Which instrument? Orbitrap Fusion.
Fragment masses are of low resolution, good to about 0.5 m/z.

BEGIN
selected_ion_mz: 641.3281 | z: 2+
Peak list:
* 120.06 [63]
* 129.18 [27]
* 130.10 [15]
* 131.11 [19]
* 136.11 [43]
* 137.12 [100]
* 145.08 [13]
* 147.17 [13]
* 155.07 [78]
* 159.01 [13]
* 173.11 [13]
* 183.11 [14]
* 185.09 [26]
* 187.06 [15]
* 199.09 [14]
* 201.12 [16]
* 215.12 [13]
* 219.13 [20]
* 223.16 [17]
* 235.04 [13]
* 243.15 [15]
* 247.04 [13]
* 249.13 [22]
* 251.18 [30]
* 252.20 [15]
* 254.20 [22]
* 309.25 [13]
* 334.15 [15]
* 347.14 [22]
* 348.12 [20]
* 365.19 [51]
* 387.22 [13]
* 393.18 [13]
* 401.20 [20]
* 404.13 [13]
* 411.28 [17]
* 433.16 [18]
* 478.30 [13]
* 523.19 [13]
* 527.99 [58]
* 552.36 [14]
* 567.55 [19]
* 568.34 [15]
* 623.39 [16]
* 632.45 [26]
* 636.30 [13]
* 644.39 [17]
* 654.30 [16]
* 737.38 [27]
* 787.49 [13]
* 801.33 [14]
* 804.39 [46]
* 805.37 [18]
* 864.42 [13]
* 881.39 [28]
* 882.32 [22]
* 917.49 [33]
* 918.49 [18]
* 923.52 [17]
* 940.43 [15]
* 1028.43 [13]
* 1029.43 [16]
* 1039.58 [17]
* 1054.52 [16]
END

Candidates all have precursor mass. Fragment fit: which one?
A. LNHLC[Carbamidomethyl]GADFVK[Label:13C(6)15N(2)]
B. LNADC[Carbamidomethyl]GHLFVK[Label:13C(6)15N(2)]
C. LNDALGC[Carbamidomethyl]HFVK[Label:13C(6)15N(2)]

A; LNHLC[Carbamidomethyl]GADFVK[Label:13C(6)15N(2)]. Matches (b and y ions) = 13 for A, 7 for B and 7 for C.

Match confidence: almost certain, 99%
Annotation: 120.06 = imm. F, 137.12 = y1-H2O, 155.07 = y1, 254.20 = y2, 347.14 = b3-H2O, 365.19 = b3, 401.20 = y3, 478.30 = b4, 527.99 = y9++, 632.45 = prec-H2O++, 644.39 = y6, 804.39 = y7, 805.37 = y7 iso1, 864.42 = b8-NH3, 881.39 = b8, 917.49 = y8, 918.49 = y8 iso1, 1028.43 = b9, 1054.52 = y9